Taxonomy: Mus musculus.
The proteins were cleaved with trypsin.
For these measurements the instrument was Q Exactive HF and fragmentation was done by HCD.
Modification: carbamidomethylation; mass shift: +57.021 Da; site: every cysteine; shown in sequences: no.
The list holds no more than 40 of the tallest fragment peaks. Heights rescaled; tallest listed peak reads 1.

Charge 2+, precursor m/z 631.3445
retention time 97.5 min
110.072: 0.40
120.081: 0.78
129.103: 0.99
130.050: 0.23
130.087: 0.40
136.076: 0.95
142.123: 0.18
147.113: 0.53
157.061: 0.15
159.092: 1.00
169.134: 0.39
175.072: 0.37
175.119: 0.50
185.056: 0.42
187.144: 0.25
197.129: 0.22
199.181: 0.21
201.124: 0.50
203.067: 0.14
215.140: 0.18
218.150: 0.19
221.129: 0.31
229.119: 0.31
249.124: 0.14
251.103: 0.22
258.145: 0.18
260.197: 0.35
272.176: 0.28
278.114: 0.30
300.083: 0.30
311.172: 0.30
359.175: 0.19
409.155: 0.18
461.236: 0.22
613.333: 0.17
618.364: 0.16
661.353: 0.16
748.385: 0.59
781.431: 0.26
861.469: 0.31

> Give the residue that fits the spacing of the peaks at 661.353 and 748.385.
That is a gap of 87.032, so it matches serine (S) (residue mass 87.032).

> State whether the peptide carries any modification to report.
None.

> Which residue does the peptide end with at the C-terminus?
Lysine, symbol K.

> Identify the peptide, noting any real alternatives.
ITWISSLGGEAK
ID confidence: 0.99
Other contenders: n/a

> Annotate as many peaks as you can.
129.103 y1-H2O, 130.087 y1-NH3, 147.113 y1, 159.092 imm W, 187.144 a2, 197.129 b2-H2O, 201.124 y2-NH3, 215.140 b2, 218.150 y2, 258.145 SLG internal, 461.236 y5, 661.353 y7, 748.385 y8, 861.469 y9

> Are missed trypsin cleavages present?
Missed sites: 0.

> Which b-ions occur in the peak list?
b2.